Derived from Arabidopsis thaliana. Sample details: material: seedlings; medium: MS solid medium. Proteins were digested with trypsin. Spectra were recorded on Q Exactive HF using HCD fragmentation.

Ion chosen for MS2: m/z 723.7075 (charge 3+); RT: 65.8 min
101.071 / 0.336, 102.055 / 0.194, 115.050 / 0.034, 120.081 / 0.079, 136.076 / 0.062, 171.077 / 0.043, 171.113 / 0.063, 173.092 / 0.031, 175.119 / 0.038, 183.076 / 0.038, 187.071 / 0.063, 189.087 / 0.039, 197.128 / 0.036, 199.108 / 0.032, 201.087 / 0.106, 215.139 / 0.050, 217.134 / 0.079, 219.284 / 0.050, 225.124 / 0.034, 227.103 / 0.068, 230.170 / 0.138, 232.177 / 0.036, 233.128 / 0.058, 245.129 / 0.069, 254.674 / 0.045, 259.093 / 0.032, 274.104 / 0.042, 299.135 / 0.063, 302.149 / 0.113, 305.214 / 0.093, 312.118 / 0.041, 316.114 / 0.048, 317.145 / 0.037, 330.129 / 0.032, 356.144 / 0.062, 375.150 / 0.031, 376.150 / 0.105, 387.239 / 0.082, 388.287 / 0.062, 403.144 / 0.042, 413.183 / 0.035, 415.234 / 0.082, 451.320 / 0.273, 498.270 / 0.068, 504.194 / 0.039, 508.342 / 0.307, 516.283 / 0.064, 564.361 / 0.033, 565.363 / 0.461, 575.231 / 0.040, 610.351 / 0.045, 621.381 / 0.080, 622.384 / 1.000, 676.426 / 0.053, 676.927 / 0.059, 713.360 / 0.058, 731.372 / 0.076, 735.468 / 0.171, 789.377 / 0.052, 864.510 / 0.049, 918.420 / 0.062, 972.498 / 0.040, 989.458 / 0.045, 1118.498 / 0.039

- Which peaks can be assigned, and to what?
  451.320 (y1 +K(+304.21)), 508.342 (y2 +G), 254.674 (y2^2+), 565.363 (y3 +G), 622.384 (y4 +G), 735.468 (y5 +L), 864.510 (y6 +E), 189.087 (b2 +TS), 317.145 (b3 +Q), 731.372 (b7), 171.077 (b2-H2O), 299.135 (b3-H2O), 713.360 (b7-H2O), 115.050 (GG internal), 171.113 (GL internal), 173.092 (EA-CO internal), 183.076 (EA-H2O internal), 187.071 (GE internal), 197.128 (LT-H2O internal), 201.087 (EA internal), 215.139 (LT internal), 217.134 (PF-CO internal), 245.129 (PF internal), 259.093 (EE internal), 274.104 (SGE internal), 302.149 (PFG internal), 312.118 (EEA-H2O internal), 316.114 (GEE internal), 330.129 (EEA internal), 375.150 (TSGE internal), 403.144 (SGEE internal), 415.234 (PFGL internal), 516.283 (PFGLT internal), 101.071 (imm. Q), 102.055 (imm. E), 120.081 (imm. F), 305.214 (tag ion)

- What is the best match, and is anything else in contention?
  TSQPFGLTSGEEAELGGGK(+304.21) (confidence 0.99)

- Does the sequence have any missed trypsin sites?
  No site was missed.

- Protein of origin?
  Jacalin-related lectin 35 (JAL35, O04309), residues 104 to 122 (shared; other genes: 6).

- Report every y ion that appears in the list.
  y1, y2, y3, y4, y5 and y6.